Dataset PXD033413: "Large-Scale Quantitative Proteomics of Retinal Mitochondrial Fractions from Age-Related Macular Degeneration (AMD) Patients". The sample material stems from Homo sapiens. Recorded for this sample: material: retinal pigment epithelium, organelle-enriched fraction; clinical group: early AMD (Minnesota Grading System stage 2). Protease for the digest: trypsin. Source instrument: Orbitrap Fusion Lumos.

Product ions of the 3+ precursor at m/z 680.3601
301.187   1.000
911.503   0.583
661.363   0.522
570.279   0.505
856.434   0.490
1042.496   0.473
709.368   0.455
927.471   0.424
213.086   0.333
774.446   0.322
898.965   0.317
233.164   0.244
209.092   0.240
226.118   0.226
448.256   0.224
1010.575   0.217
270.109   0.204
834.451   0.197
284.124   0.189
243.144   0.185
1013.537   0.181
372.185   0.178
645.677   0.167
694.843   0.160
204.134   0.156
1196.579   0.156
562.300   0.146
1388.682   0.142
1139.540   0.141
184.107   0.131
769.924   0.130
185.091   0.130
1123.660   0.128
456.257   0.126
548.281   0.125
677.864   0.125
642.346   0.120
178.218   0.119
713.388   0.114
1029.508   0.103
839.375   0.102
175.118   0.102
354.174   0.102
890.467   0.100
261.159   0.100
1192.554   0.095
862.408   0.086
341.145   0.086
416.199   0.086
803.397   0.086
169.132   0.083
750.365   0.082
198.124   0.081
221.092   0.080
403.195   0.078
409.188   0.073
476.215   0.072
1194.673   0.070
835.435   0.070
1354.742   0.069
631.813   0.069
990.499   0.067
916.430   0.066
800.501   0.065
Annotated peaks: 175.118 [y1+ +R], 548.281 [y5+], 661.363 [y6+ +L], 774.446 [y7+ +I], 911.503 [y8+ +H], 456.257 [y8++], 1010.575 [y9+ +V], 1123.660 [y10+ +L], 1194.673 [y11+ +A], 1354.742 [y12+ +C[Carbamidomethyl]], 677.864 [y12++], 713.388 [y13++ +A], 769.924 [y14++ +L], 834.451 [y15++ +E], 898.965 [y16++ +E], 642.346 [y17+++ +K], 243.144 [b2+ +NK], 372.185 [b3+ +E], 916.430 [b8+], 1029.508 [b9+ +L], 403.195 [y4-NH3+], 890.467 [y16-NH3++], 226.118 [b2-NH3+], 354.174 [b3-H2O+], 416.199 [int LAC[Carbamidomethyl]A]
ID: NKEELAC[Carbamidomethyl]ALVHILQSTGR
How sure: confident, 99%
Modifications: carbamidomethylation on C7; Chemical formula: C86H147N27O28S; Theoretical neutral mass: 2038.0630 Da; Intensity explained: 36%; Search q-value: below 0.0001; Organism: Homo sapiens; Measured neutral mass: 2038.058 Da
Likely also present: YGPDAFFNFPGK [z=2] - 204.134 [y2+], 221.092 [b2+], 301.187 [y3+], 448.256 [y4+], 562.300 [y5+], 709.368 [y6+], 856.434 [y7+], 927.471 [y8+], 1042.496 [y9+], 1196.579 [y11+]